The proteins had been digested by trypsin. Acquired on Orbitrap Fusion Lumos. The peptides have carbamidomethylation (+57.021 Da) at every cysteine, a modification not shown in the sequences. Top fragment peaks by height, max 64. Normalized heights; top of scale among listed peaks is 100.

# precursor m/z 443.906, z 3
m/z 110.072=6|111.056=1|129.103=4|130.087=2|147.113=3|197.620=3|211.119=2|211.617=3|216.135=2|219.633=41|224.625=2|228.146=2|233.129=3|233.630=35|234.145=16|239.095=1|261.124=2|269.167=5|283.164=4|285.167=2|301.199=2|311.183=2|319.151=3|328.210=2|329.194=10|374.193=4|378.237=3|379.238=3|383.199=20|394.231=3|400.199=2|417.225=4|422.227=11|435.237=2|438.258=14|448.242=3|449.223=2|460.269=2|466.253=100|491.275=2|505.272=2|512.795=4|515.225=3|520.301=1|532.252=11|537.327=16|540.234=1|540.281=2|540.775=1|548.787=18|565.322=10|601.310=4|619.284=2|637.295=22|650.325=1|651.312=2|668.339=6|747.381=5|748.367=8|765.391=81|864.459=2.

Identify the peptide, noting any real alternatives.
RATHVPYRDSK
Confidence: 0.99

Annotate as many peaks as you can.
- immonium H, 110.07
- y1-H2O, 129.10
- y1-NH3, 130.09
- y1, 147.11
- b2-NH3, 211.12
- y2-H2O, 216.14
- b4-H2O 2+, 224.63
- b2, 228.15
- int PY-CO, 233.13
- b4 2+, 233.63
- y2, 234.15
- int PY, 261.12
- b5 2+, 283.16
- a3, 301.20
- b3-H2O, 311.18
- b3, 329.19
- y6-H2O 2+, 374.19
- y6 2+, 383.20
- int PYR, 417.23
- int THVP, 435.24
- a4, 438.26
- b4-H2O, 448.24
- b4-NH3, 449.22
- b4, 466.25
- b8 2+, 491.28
- y4, 505.27
- int PYRD, 532.25
- a5, 537.33
- b9 2+, 548.79
- b5, 565.32
- int PYRDS, 619.28
- y5-H2O, 650.33
- y5-NH3, 651.31
- y5, 668.34
- y6-H2O, 747.38
- y6-NH3, 748.37
- y6, 765.39
- y7, 864.46

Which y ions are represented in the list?
y1, y2, y4, y5, y6 and y7.

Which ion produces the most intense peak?
m/z 466.253, ion b4, the first 4 residues (RATH), charge 1+.

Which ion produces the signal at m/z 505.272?
m/z: 505.272 | Ion: y4 | Description: the last 4 residues (RDSK), charge 1+